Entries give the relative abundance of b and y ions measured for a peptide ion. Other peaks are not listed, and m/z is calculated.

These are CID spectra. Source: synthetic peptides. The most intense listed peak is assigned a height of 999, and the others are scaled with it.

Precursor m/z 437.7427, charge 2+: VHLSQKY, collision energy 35
182.0812	110	y1
237.1346	859	b2
310.1761	70	y2
347.2057	80	b6++
350.2187	380	b3
388.2085	729	y6++
525.2667	320	y4
565.3093	180	b5
638.3508	999	y5
693.4042	170	b6
775.4097	20	y6

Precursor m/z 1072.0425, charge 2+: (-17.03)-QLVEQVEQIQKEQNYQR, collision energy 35
324.1918	60	b3
453.2344	130	b4
466.2408	70	y3
580.2838	150	y4
581.2930	260	b5
653.8537	20	b11++
667.8442	20	y10++
680.3614	509	b6
708.3423	410	y5
732.3655	60	y11++
782.4043	150	b13++
809.4039	90	b7
837.3849	999	y6
839.4258	60	b14++
845.9290	60	y13++
920.9574	20	b15++
937.4625	20	b8
965.4799	589	y7
1016.5266	20	y16++
1050.5466	110	b9
1093.5385	779	y8
1206.6226	509	y9
1334.6812	430	y10
1435.7427	140	b12
1463.7238	519	y11
1562.7921	140	y12
1563.8013	210	b13
1677.8442	40	b14
1690.8507	20	y13
1968.9662	20	b16

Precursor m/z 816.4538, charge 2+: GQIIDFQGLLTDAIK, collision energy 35
260.1969	20	y2
299.1714	220	b3
331.2340	60	y3
412.2554	120	b4
446.2609	210	y4
527.2824	90	b5
547.3086	380	y5
553.3162	20	y10++
660.3926	480	y6
667.3718	90	y12++
674.3508	220	b6
723.9138	330	y13++
773.4767	160	y7
787.9431	40	y14++
802.4094	340	b7
830.4982	999	y8
859.4308	80	b8
958.5568	430	y9
972.5149	260	b9
1085.5990	250	b10
1105.6252	470	y10
1186.6466	170	b11
1220.6521	929	y11
1301.6736	80	b12
1333.7362	599	y12
1372.7107	60	b13
1446.8203	120	y13
1485.7948	220	b14

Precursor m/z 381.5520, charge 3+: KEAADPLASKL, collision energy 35
132.1019	20	y1
209.6366	30	y4++
260.1969	20	y2
306.6530	190	b6++
314.7050	240	y6++
347.2289	140	y3
363.1951	589	b7++
372.2185	140	y7++
398.7136	130	b8++
400.2191	30	b4
418.2660	999	y4
442.2296	10	b9++
506.2771	50	b10++
507.7769	20	y10++
515.2460	160	b5
531.3501	50	y5
612.2988	320	b6
725.3828	40	b7

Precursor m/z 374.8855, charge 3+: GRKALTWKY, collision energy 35
182.0812	339	y1
207.1346	57	b4++
214.1299	57	b2
248.6314	38	y3++
263.6766	320	b5++
299.1552	151	y4++
310.1761	113	y2
314.2005	75	b6++
342.2248	207	b3
355.6972	57	y5++
407.2401	113	b7++
413.2619	170	b4
455.2633	38	y7++
471.2876	999	b8++
496.2554	264	y3
526.3460	151	b5
597.3031	377	y4
627.3937	38	b6
710.3872	38	y5
813.4730	151	b7

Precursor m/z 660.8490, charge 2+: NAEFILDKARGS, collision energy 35
186.0873	10	b2
315.1299	210	b3
317.1694	30	y6++
319.1725	60	y3
373.7114	60	y7++
390.2096	230	y4
430.2534	80	y8++
462.1983	280	b4
466.2478	20	b8++
501.7664	50	b9++
503.7876	360	y9++
518.3045	889	y5
568.3090	509	y10++
575.2824	290	b5
579.8170	300	b10++
603.8275	210	y11++
608.3276	190	b11++
633.3315	589	y6
688.3665	80	b6
746.4155	999	y7
803.3934	260	b7
859.4996	569	y8
931.4883	90	b8
1002.5255	80	b9
1006.5680	470	y9
1135.6106	160	y10

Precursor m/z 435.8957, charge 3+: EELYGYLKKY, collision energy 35
357.7129	40	y5++
386.2236	999	y6++
467.7553	879	y7++
524.2973	500	y8++
562.8030	10	b9++

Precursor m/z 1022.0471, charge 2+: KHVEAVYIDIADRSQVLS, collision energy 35
365.2296	20	b3
494.2722	20	b4
528.2797	10	b9++
533.2930	20	y5
552.2882	20	y10++
565.3093	30	b5
584.8217	30	b10++
608.8303	10	y11++
620.3402	30	b11++
664.3777	80	b6
677.8537	10	b12++
689.3940	110	y6
690.3619	40	y12++
755.9042	60	b13++
775.4147	30	y14++
799.4203	90	b14++
804.4210	80	y7
827.4410	80	b7
839.9360	70	y15++
863.4496	120	b15++
875.4581	110	y8
889.4702	50	y16++
912.9838	380	b16++
940.5251	120	b8
957.9996	340	y17++
969.5258	999	b17++
988.5422	180	y9
1055.5520	80	b9
1103.5691	100	y10
1168.6361	70	b10
1216.6532	100	y11
1239.6732	40	b11
1354.7002	70	b12
1379.7166	180	y12
1478.7849	70	y13
1510.8013	10	b13
1549.8220	60	y14
1678.8646	50	y15
1777.9331	60	y16

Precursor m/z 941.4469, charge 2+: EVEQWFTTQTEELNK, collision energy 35
358.1609	20	b3
374.2398	120	y3
486.2195	50	b4
503.2824	180	y4
632.3250	150	y5
672.2988	230	b5
698.8408	20	y11++
733.3727	360	y6
762.8701	100	y12++
819.3672	300	b6
827.3914	120	y13++
861.4312	270	y7
876.9256	20	y14++
920.4149	160	b7
962.4789	509	y8
1021.4625	90	b8
1063.5266	809	y9
1149.5211	130	b9
1210.5950	999	y10
1250.5688	80	b10
1379.6113	120	b11
1396.6743	320	y11
1508.6539	110	b12
1524.7329	60	y12
1621.7380	80	b13
1653.7755	20	y13
1735.7810	70	b14

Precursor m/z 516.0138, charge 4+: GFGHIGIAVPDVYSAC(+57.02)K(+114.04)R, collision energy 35
341.6872	20	b7++
377.2057	30	b8++
403.8609	370	y9+++
426.7400	180	b9++
436.8837	30	y10+++
460.5627	10	y11+++
498.2574	20	y12+++
499.2478	20	y7++
556.7613	10	y8++
605.2877	999	y9++
619.6527	160	y16+++
654.8219	60	y10++
668.6755	20	y17+++
682.3671	30	b7
690.3405	60	y11++
753.4042	80	b8
852.4727	50	b9